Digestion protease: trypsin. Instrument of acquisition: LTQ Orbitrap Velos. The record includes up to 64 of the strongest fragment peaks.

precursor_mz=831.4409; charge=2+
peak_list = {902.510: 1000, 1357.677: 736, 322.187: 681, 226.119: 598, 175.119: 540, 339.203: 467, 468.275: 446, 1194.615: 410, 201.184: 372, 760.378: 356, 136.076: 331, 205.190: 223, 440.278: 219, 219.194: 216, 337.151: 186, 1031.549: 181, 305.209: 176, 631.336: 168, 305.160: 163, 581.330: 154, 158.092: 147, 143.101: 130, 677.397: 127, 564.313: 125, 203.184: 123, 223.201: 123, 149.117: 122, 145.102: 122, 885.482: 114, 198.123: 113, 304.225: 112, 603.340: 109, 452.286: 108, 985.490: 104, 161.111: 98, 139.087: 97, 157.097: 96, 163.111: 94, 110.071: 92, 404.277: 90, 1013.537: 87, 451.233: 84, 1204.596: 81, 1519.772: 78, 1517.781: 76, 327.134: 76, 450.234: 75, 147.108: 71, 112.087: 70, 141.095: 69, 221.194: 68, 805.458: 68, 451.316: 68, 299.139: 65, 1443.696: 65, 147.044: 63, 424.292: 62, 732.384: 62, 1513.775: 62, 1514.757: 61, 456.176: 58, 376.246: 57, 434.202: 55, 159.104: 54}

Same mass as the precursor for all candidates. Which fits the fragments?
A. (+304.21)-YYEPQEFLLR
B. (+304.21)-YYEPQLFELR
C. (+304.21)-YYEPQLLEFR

C, (+304.21)-YYEPQLLEFR.

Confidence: 0.99
Labelled peaks:
175.12	y1+
322.19	y2+
451.23	y3+
564.31	y4+
677.40	y5+
339.20	y5++
805.46	y6+
902.51	y7+
1031.55	y8+
1194.62	y9+
468.28	b1+
631.34	b2+
760.38	b3+
985.49	b5+
158.09	y1-NH3+
305.16	y2-NH3+
434.20	y3-NH3+
885.48	y7-NH3+
1013.54	y8-H2O+
440.28	a1+
603.34	a2+
732.38	a3+
198.12	internal PQ-CO
226.12	internal PQ
452.29	internal PQLL
581.33	internal PQLLE
112.09	imm. R-NH3
136.08	imm. Y